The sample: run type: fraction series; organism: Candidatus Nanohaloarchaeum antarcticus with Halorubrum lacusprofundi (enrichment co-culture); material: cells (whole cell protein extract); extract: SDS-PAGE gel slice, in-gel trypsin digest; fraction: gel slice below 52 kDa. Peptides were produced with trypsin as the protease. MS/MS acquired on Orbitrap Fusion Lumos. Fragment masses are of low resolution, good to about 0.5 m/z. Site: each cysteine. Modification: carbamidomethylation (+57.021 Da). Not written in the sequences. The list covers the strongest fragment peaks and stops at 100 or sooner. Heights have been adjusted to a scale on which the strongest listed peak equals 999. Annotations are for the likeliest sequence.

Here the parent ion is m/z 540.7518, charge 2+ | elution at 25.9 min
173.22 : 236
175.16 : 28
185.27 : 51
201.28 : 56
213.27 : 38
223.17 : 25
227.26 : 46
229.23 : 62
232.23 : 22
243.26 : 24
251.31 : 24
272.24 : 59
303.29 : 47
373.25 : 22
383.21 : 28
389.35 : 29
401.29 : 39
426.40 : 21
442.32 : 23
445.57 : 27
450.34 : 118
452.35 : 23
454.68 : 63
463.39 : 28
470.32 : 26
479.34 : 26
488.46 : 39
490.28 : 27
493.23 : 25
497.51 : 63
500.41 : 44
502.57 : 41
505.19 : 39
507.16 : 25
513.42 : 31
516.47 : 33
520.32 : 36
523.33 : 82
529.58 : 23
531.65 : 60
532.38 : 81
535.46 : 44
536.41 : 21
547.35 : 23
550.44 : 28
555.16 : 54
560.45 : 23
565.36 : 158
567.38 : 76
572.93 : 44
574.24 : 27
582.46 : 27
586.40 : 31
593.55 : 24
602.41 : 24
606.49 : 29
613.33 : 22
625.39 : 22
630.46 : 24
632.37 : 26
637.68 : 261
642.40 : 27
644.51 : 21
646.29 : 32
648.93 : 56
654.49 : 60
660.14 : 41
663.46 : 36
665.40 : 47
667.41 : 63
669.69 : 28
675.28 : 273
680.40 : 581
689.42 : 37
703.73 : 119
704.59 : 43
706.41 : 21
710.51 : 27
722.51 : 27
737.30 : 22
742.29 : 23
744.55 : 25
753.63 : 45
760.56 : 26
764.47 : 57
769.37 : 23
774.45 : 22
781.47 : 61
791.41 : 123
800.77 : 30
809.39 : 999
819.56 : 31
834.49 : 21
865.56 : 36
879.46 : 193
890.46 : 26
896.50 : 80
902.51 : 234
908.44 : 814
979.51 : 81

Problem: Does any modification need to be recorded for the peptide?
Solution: The answer is no.

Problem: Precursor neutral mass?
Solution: First m/z − 1.00728, then × 2: 1079.489 Da.

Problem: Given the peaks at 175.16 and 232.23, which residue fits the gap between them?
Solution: The observed gap, 57.07, agrees with the residue mass of glycine (G), 57.02.

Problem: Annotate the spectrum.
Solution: 173.22 -> b2+, 175.16 -> y1+, 232.23 -> y2+, 272.24 -> b3+, 303.29 -> y3+, 373.25 -> a4+, 383.21 -> b4-H2O+, 401.29 -> b4+, 450.34 -> y4+, 547.35 -> y5-H2O+, 565.36 -> y5+, 613.33 -> b6-H2O+, 680.40 -> y6+, 791.41 -> y7-H2O+, 809.39 -> y7+, 890.46 -> y8-H2O+, 908.44 -> y8+, 979.51 -> y9+

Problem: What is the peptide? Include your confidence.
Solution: TAVEDDFAGR, firm, 99%